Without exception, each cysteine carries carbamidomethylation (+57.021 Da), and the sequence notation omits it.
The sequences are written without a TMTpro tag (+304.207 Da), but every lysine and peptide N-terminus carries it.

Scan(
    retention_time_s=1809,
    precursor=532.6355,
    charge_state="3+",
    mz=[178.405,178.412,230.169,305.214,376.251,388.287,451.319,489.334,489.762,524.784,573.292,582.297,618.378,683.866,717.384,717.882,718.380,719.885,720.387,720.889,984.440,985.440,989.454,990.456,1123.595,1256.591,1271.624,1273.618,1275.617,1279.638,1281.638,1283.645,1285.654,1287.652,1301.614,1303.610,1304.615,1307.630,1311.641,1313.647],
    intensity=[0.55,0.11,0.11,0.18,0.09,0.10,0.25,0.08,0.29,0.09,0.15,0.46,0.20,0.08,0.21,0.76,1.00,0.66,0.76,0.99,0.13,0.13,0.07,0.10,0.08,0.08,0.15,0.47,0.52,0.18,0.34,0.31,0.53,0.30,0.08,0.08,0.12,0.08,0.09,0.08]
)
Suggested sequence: AIELYNDK, carrying a sodium ion in place of a proton (+21.982 Da) at an undetermined site - 35%
Fragment annotation: 451.319 [y1] | 489.762 [y5(2+)] | 376.251 [b1] | 489.334 [b2] | 618.378 [b3] | 305.214 [whole tag]

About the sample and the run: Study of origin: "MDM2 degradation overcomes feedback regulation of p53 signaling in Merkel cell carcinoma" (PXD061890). This sample is of Homo sapiens origin. The proteins were cleaved with trypsin. The instrument in this experiment was Orbitrap Fusion Lumos; ions were fragmented by HCD.